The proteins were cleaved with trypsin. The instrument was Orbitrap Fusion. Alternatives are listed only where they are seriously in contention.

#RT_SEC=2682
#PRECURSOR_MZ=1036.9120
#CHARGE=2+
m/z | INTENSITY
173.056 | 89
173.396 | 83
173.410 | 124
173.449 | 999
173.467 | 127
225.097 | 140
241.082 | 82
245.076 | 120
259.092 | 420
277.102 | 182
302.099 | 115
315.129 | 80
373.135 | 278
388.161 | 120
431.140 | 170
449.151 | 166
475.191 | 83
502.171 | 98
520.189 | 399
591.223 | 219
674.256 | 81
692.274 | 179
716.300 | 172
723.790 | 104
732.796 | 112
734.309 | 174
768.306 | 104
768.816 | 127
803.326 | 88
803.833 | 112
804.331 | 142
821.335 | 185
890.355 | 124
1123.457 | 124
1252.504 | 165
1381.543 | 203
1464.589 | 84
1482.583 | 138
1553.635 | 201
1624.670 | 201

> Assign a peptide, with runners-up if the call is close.
SHYSSTASSGASEETAAGDEE
Confidence: very high

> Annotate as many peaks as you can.
259.092 is y2-H2O, 520.189 is y5, 373.135 is int AGDE, 591.223 is y6, 1381.543 is b14, 1553.635 is b16, 1624.670 is b17, 821.335 is b8, 277.102 is y2, 692.274 is y7, 734.309 is b7, 716.300 is b7-H2O, 431.140 is y4-H2O, 449.151 is y4, 1252.504 is b13, 804.331 is b17-H2O²⁺ iso1, 225.097 is b2, 1482.583 is b15, 890.355 is b9-H2O, 1123.457 is b12, 245.076 is int DE, 388.161 is b3, 302.099 is int GDE, 732.796 is b15-H2O²⁺, 803.833 is b17-H2O²⁺, 768.306 is b16-H2O²⁺, 502.171 is y5-H2O, 173.056 is int GD, 803.326 is b8-H2O, 1464.589 is b15-H2O, 475.191 is b4, 674.256 is y7-H2O, 315.129 is int AAGD

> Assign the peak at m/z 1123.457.
The ion b12 accounts for m/z 1123.457: the first 12 residues (SHYSSTASSGAS), charge 1+.

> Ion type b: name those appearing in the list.
b2, b3, b4, b7, b8, b12, b13, b14, b15, b16 and b17.

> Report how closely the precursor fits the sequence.
+0.2 ppm, based on a calculated m/z of 1036.9118.

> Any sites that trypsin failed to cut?
None.